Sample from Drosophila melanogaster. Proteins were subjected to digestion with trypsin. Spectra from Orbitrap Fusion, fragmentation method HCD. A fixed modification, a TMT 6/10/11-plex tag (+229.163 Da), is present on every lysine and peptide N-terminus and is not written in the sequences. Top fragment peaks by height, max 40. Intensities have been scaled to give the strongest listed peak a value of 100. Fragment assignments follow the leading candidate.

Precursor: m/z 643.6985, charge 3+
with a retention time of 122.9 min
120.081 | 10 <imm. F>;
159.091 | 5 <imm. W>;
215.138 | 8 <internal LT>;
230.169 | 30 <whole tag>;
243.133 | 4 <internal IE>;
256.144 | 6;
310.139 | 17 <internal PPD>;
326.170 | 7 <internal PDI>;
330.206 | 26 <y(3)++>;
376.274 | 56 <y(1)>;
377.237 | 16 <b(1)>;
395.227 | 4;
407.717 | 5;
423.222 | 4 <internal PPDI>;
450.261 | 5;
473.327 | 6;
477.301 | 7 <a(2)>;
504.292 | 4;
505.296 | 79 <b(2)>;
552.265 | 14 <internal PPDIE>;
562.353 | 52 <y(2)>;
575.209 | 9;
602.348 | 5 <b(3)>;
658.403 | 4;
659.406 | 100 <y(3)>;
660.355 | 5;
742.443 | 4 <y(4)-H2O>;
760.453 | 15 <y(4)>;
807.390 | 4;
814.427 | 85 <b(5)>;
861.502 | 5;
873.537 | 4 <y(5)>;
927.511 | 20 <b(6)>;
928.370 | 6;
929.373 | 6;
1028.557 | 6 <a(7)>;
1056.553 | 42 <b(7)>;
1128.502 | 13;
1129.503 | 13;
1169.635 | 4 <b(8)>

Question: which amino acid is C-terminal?
K (lysine).

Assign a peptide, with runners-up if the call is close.
FQPPDIELTPWK
ID confidence: confident